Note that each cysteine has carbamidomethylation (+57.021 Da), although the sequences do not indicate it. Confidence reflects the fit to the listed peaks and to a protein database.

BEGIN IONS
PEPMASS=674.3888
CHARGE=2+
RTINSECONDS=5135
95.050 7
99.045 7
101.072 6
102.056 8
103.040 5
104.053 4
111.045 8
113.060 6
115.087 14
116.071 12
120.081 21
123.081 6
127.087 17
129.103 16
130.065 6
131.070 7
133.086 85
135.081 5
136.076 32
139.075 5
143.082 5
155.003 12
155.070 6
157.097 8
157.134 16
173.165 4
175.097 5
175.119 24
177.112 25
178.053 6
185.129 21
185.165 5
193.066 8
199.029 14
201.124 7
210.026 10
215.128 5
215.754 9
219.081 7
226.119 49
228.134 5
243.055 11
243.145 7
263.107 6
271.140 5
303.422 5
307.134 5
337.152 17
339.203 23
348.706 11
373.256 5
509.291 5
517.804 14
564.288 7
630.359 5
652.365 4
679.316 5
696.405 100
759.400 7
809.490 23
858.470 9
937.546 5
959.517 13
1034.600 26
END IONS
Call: LAEPQLPPEVVR (confidence 99%)
PTMs: none
Chemical formula: C61H102N16O18
Calculated monoisotopic mass: 1346.7558 Da
Error: +5.4 ppm
Explained intensity: 34%
Backbone bonds with an ion: 7 of 11
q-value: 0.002
Protein match: Multidrug efflux system protein (acrB, A0A0S4KMK0)
Observed mass: 1346.763 Da
Fragment assignments:
* 101.072 = Q immonium
* 102.056 = E immonium
* 157.134 = a(2)
* 175.119 = y(1)
* 185.129 = b(2)
* 339.203 = internal PQL
* 348.706 = y(6)^2
* 373.256 = y(3)
* 509.291 = y(9)-NH3^2
* 517.804 = y(9)^2
* 652.365 = b(6)
* 696.405 = y(6)
* 809.490 = y(7)
* 937.546 = y(8)
* 1034.600 = y(9)

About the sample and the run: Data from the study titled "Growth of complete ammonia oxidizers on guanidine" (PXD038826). Sample from Candidatus Nitrospira inopinata. Proteolysis was carried out with trypsin. Instrument: Q Exactive HF, HCD.